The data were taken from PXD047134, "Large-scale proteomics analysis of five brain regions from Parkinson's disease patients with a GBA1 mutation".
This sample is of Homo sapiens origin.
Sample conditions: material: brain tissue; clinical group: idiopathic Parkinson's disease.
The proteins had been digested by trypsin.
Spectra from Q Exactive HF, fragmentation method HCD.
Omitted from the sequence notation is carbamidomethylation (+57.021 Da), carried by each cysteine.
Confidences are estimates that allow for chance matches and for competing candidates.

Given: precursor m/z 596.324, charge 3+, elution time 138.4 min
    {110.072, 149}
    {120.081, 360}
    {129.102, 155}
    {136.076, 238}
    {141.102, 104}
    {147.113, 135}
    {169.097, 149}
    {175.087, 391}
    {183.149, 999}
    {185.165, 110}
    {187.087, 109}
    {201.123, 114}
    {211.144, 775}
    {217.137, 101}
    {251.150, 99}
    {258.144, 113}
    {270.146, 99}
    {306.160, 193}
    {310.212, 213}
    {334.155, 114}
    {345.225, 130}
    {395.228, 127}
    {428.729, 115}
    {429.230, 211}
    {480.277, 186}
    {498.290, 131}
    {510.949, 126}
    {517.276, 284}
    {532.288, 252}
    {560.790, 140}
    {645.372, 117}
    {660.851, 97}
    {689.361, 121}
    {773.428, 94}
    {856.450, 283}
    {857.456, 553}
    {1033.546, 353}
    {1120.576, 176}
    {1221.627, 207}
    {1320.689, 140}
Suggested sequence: MLNVTAPTPQQLQAFK (confidence 0.60)
Measured neutral mass: 1785.950 Da
Assigned peaks:
F immonium	120.081
y8 2+	480.277
y1-H2O	129.102
y1	147.113
a2	217.137